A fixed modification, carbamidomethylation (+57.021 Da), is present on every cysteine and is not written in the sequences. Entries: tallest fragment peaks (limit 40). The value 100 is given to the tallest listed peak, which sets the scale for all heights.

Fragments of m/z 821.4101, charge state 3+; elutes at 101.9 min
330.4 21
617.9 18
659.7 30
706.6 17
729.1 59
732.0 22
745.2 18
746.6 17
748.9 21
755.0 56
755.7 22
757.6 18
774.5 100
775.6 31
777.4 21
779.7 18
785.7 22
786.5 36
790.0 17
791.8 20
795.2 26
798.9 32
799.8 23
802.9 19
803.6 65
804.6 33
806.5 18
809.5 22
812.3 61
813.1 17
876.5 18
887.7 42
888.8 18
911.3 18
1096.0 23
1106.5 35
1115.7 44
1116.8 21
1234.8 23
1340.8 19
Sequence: AEERNDDLYAGIDLIN(+0.98)NKLER
Posterior probability: 50%
Lower-ranked matches: AEERNDDLYAGIDLINN(+0.98)KLER (20%)
Positional isomers that this scan does not fully resolve.
Measured neutral mass: 2461.208 Da
Ions assigned (top candidate): 330.4 = b3 or y5^2 | 617.9 = b11^2 | 659.7 = y5 | 732.0 = b13^2 | 755.0 = y19^3 | 757.6 = y6-17 or b20-18^3 | 774.5 = y6 | 775.6 = y6+i | 779.7 = b14-18^2 | 887.7 = y7 | 888.8 = y7+i | 1106.5 = b9 | 1115.7 = y9 | 1116.8 = y9+i | 1234.8 = b11

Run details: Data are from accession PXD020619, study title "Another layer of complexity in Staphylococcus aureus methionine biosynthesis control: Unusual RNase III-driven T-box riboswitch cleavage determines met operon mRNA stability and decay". Biological source: Staphylococcus aureus subsp. aureus str. Newman. Cleaved with trypsin. Ions fragmented via CID. Expect fragment mass errors of up to 0.5 m/z.